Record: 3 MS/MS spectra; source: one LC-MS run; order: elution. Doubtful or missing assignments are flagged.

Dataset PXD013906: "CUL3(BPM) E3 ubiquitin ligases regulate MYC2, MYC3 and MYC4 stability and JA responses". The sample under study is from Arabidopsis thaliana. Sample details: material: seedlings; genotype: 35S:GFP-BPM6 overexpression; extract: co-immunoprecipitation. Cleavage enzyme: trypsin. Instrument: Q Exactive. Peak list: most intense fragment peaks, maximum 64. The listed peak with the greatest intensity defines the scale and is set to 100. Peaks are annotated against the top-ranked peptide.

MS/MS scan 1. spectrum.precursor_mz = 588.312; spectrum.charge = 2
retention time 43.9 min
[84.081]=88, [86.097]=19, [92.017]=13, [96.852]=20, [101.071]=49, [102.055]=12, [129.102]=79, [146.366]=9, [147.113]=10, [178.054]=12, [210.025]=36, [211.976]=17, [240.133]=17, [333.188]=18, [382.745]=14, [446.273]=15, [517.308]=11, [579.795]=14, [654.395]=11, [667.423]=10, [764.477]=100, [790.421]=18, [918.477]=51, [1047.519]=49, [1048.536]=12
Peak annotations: 333.19 -> y3, 446.27 -> y4, 517.31 -> y5, 790.42 -> y7, 918.48 -> y8, 1047.52 -> y9, 240.13 -> b2-H2O, 579.80 -> prec-NH3 2+, 84.08 -> imm K-NH3, 86.10 -> imm L/I, 101.07 -> imm Q, 102.06 -> imm E
Hits:
1) KEQC(cam)LALGTR | fairly high, 95%
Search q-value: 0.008

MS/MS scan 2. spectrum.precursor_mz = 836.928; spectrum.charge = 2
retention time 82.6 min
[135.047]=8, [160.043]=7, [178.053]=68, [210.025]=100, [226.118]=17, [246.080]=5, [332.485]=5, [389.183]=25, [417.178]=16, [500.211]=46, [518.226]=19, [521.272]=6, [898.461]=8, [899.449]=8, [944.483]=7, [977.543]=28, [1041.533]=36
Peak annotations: no ion series assigned
Hits: no confident match

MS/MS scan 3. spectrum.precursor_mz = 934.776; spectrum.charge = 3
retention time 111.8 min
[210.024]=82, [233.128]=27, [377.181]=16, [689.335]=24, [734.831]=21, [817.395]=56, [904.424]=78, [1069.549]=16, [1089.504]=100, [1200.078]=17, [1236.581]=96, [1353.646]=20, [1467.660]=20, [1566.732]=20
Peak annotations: 689.34 -> y6, 817.40 -> y8, 904.42 -> y9, 1089.50 -> y11, 1236.58 -> y12, 1467.66 -> b13, 1566.73 -> b14, 377.18 -> int(QTF)
Hits:
1) SGPYGQTFRPDNFVFGQSGAGNNWAK | low, 60%